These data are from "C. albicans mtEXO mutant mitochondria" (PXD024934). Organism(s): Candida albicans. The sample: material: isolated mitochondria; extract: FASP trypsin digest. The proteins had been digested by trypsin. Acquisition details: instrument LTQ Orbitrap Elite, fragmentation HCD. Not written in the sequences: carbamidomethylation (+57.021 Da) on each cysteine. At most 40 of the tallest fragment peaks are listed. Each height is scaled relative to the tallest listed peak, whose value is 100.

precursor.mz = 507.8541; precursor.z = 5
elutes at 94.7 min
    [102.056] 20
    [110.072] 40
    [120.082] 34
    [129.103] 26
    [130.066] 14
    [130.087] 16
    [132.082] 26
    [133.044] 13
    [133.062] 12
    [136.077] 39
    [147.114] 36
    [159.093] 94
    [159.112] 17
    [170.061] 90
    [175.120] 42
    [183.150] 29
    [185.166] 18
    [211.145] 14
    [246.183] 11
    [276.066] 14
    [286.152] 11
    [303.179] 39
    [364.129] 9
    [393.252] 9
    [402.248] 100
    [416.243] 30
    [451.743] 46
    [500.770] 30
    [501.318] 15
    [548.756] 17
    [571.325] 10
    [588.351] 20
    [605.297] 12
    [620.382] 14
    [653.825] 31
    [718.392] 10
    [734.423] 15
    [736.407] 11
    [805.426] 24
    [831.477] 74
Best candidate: CDWSHMLQLHKPLDGESVVQR (0.90)
Modifications: only the fixed ones
Molecular formula: C109H171N33O33S2
Calculated mass: 2534.2158 Da
Mass error: +7.2 ppm
Matched intensity: 37%
Bond coverage: 6 of 20
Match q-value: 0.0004
Protein match: Small ribosomal subunit protein mS23 (RSM25, Q5AQ57)
Protein positions: 137-157
Species: Candida albicans
Observed mass: 2534.234 Da
Interpreted peaks: Imm-E at 102.056; Imm-H at 110.072; a1 at 133.044; Imm-W at 159.093; y1 at 175.120; b2 at 276.066; y2-NH3 at 286.152; y2 at 303.179; y3 at 402.248; y4 at 501.318; y5-NH3 at 571.325; y5 at 588.351